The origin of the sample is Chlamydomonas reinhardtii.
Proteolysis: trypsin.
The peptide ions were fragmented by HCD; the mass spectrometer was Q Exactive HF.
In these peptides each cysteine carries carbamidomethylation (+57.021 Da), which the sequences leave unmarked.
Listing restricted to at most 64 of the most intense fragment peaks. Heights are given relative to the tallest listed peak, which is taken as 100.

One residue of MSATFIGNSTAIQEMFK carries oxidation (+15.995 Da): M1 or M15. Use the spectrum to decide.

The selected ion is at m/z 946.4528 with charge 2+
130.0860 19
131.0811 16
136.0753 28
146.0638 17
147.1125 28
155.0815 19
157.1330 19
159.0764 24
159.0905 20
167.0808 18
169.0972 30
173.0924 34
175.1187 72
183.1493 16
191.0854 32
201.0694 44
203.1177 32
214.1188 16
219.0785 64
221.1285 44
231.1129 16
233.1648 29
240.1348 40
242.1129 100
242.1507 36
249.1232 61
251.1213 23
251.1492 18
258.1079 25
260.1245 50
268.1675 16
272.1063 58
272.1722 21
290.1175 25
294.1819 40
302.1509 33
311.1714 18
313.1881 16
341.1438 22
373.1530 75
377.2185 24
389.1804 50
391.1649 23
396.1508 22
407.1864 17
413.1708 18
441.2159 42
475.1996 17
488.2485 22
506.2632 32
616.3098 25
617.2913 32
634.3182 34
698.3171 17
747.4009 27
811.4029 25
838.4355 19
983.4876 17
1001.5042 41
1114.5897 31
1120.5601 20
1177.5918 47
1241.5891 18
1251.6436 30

MSATFIGNSTAIQEM[Oxidation]FK, modified at M15. The fragment evidence, b2 at 219.0785, b3 at 290.1175 and y3 at 441.2159, agrees with M15 but not with M1.

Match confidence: very strong
Fragment assignments: y1-NH3 at 130.0860, y1 at 147.1125, a2 at 191.0854, b2-H2O at 201.0694, b2 at 219.0785, internal-SAT-H2O at 242.1129, internal-SAT at 260.1245, b3-H2O at 272.1063, b3 at 290.1175, y2 at 294.1819, internal-AIQ at 313.1881, b4-H2O at 373.1530, y3-CH4SO at 377.2185, b4 at 391.1649, y3 at 441.2159, y4-CH4SO at 506.2632, y5-CH4SO at 634.3182, y5 at 698.3171, y6-CH4SO at 747.4009, y6 at 811.4029, y8 at 983.4876, y10-CH4SO at 1120.5601, y11-CH4SO at 1177.5918, y11 at 1241.5891